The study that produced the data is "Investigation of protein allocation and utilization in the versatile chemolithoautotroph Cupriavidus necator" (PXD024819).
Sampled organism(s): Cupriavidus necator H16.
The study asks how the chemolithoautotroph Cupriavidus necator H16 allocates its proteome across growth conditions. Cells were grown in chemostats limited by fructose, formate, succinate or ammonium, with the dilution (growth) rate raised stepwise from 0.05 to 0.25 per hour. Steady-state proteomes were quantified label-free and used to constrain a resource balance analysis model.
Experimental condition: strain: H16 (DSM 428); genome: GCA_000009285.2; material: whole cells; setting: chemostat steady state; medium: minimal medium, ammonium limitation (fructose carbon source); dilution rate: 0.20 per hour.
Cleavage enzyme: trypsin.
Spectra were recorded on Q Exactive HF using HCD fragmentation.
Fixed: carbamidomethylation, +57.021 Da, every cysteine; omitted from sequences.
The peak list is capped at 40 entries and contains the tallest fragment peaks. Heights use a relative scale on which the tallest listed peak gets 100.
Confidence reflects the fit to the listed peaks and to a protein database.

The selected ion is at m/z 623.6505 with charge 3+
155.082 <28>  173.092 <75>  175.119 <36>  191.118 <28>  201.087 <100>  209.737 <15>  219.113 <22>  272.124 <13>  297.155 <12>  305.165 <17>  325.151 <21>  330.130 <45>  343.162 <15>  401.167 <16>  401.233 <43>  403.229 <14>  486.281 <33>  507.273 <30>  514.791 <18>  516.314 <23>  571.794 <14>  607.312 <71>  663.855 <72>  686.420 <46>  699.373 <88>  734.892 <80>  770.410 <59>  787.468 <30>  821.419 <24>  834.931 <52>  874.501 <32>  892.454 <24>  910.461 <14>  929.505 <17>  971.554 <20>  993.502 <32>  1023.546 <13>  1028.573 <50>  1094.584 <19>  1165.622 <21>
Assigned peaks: y1 +R 175.119, y6²⁺ 401.233, y8²⁺ +PD 507.273, y9²⁺ +E 571.794, y10²⁺ +A 607.312, y11²⁺ +L 663.855, y12²⁺ +A 699.373, y13²⁺ +A 734.892, y14²⁺ +A 770.410, y15²⁺ +E 834.931, b2 +AE 201.087, b3 +E 330.130, b4 +A 401.167, a2 173.092, internal EAA 272.124, internal EAAA 343.162
Possible sequences:
  AEEAAALAEPDIRLDER - very high
Formula: C78H129N23O30; Theoretical neutral mass: 1867.9276 Da; Share of listed intensity explained: 58%; Cleavages seen: 10 of 16; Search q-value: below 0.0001; Species: Cupriavidus necator; Neutral mass: 1867.930 Da